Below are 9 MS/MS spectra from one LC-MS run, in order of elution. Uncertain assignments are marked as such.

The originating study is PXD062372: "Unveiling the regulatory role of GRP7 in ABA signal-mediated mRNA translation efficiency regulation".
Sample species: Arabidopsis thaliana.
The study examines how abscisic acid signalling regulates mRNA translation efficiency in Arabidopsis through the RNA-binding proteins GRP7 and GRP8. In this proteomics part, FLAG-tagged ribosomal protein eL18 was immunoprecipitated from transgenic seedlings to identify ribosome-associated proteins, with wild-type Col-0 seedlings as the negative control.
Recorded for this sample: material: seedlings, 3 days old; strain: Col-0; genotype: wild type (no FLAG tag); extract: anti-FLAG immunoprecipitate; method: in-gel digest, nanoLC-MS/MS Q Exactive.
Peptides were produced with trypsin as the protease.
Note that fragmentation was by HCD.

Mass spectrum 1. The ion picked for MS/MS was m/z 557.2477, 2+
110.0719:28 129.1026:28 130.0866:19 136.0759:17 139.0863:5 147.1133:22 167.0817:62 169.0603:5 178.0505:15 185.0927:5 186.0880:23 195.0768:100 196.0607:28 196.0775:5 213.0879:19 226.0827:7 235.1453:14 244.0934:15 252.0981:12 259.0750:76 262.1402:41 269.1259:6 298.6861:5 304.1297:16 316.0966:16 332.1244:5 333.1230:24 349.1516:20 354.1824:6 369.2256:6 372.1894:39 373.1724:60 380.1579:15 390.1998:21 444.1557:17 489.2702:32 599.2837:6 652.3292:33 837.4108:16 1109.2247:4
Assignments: y1-H2O (129.1026), y1-NH3 (130.0866), imm Y (136.0759), y1 (147.1133), int(GQ) (186.0880), b2-CH4SO (213.0879), int(QD) (244.0934), b2-H2O (259.0750), y2 (262.1402), b3-H2O (316.0966), int(M(+15.99)GQ) (333.1230), int(GQY) (349.1516), y3-H2O (372.1894), y3-NH3 (373.1724), y3 (390.1998), b4-H2O (444.1557), y4 (489.2702), y5 (652.3292), y7 (837.4108)
Suggested sequence: EM(+15.99)GQYVQDK 0.98
Calculated monoisotopic mass: 1112.4808 Da; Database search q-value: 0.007; Source protein: Oleosin 20.3 kDa (OL2, Q42431); Protein's organism: Arabidopsis thaliana

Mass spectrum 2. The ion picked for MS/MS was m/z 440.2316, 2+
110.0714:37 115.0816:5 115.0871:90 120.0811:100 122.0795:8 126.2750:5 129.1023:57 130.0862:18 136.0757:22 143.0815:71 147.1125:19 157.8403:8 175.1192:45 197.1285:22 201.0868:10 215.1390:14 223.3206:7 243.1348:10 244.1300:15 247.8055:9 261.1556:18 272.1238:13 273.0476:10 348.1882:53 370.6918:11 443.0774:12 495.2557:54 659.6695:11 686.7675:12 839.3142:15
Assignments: a2 (115.0871), imm F (120.0811), y1-H2O (129.1023), y1-NH3 (130.0862), b2 (143.0815), y1 (147.1125), int(AE) (201.0868), int(EI-CO) (215.1390), int(EI) (243.1348), a3 (244.1300), y2 (261.1556), b3 (272.1238), y3 (348.1882), y4 (495.2557)
Suggested sequence: AAEIFSNK 0.95
Calculated monoisotopic mass: 878.4498 Da; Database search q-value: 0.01

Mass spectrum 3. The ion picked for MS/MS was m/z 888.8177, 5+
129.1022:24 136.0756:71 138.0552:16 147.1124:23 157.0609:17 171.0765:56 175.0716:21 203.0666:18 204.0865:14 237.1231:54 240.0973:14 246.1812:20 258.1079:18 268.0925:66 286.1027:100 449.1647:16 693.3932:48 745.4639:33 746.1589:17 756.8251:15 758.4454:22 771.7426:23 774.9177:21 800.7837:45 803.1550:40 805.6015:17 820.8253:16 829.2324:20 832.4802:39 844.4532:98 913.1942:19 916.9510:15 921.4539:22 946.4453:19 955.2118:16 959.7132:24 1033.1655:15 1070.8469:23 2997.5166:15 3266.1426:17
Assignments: -
Suggested sequence: no confident match

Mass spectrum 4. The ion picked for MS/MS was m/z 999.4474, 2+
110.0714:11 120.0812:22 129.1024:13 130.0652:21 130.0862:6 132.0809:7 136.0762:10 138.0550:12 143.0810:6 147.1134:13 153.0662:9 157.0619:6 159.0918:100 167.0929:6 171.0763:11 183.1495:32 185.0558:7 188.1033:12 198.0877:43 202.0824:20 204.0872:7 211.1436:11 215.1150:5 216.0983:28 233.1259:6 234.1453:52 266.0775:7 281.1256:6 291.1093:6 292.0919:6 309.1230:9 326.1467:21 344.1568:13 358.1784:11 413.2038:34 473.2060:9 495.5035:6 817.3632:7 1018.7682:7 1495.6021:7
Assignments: -
Suggested sequence: not identified

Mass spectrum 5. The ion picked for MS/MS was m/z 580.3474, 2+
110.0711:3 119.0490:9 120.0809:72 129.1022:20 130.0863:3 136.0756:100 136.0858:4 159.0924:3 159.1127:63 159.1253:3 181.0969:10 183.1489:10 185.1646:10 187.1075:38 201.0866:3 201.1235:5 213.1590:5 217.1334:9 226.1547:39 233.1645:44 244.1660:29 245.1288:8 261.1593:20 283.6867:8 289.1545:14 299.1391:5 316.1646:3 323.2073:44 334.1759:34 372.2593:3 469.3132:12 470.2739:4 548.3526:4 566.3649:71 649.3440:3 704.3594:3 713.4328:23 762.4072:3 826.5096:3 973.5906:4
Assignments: -
Suggested sequence: no reliable match

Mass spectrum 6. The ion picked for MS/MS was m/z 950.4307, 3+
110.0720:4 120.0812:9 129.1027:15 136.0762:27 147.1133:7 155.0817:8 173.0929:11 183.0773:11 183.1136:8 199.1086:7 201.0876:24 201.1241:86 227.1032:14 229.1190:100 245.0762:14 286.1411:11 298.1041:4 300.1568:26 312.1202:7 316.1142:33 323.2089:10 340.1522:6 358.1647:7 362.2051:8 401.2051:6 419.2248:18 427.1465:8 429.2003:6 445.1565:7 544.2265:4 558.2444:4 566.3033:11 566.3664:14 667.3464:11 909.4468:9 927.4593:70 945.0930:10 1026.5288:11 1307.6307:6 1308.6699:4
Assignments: -
Suggested sequence: unknown

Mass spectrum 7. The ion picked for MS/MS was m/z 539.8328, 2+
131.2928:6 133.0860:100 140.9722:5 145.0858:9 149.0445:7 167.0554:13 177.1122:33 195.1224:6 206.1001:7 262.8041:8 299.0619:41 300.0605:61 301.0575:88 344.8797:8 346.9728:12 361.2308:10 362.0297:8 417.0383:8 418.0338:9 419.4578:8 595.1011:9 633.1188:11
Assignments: -
Suggested sequence: none found

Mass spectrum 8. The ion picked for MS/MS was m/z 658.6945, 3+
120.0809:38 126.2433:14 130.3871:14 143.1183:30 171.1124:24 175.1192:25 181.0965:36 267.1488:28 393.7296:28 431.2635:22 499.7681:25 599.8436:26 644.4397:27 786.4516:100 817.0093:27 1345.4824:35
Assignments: imm F (120.0809), a2 (143.1183), b2 (171.1124), y1 (175.1192), y7++ (393.7296), y9++ (499.7681), y7 (786.4516)
Suggested sequence: GLPTLFFISPDPSKDAIR 0.60

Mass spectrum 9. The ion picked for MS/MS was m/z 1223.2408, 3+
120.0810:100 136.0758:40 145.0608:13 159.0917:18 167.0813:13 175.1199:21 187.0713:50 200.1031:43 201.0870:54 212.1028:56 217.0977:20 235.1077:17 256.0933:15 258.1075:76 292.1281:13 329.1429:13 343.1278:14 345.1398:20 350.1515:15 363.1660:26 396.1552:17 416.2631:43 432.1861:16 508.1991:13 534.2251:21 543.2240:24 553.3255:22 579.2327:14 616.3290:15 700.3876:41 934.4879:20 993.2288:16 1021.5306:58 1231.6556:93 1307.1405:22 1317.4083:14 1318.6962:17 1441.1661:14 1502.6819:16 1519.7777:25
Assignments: imm F (120.0810), imm Y (136.0758), int(SG) (145.0608), imm W (159.0917), y1 (175.1199), int(GE) (187.0713), int(AQ) (200.1031), int(EA) (201.0870), int(PN) (212.1028), b2-H2O (217.0977), b2 (235.1077), int(GEA) (258.1075), int(QY) (292.1281), int(EAQ) (329.1429), int(SGEA) (345.1398), int(YW) (350.1515), int(AQY) (363.1660), y3 (416.2631), int(PNYG) (432.1861), b5 (508.1991), y4 (553.3255), b6 (579.2327), y10++ (616.3290), y5 (700.3876), y7 (934.4879), y8 (1021.5306), y10 (1231.6556), y11 (1318.6962), y13 (1519.7777)
Suggested sequence: FSSGEAQYWPNYGSTATTTVSNSPISSFFHQLR 0.90
Calculated monoisotopic mass: 3666.7015 Da; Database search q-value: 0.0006